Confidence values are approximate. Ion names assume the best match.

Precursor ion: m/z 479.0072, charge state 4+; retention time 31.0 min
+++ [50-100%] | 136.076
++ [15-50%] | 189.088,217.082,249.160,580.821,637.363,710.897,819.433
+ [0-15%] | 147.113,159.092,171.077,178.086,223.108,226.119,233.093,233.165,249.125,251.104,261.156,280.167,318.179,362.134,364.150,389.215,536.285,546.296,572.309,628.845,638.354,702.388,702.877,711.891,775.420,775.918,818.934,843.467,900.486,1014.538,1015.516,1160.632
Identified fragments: imm Y = 136.08, y10(2+) = 580.82, y14(2+) isotope = 819.43, SE internal = 217.08, y12(2+) = 710.90, y11(2+) = 637.36, a2 = 249.16, SE-CO internal = 189.09, y14(2+) = 818.93, y1 = 147.11, SEF internal = 364.15, YS-CO internal = 223.11, y13(2+) isotope = 775.92, y3 = 318.18, y10 = 1160.63, y2 = 261.16, y13(2+) = 775.42, y4 = 389.22, y10-NH3(2+) = 572.31, y11-NH3(2+) = 628.85, YS internal = 251.10, y12-NH3(2+) = 702.39, YS-H2O internal = 233.09, y14(3+) = 546.30, y5 = 536.29, imm W = 159.09
Putative IDs:
1. LYSEFLGKRPWFAGNK 99%
Modified residues: none
Molecular formula: C92H133N23O22
Monoisotopic mass: 1911.9996 Da
Matched intensity: 83%
Bond coverage: 10 of 15
Protein: Glutathione S-transferase Mu 1 (GSTM1, P09488)
Species: Homo sapiens
Observed mass: 1912.000 Da
Residues whose order the peaks leave open: L1-Y2, G7-W11

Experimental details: The sample originates from Homo sapiens. Experimental condition: material: cell lysate GST pull-down; extract: GST affinity purification, tryptic peptides. Protein digestion was performed with trypsin. Spectra from Q Exactive, fragmentation method HCD.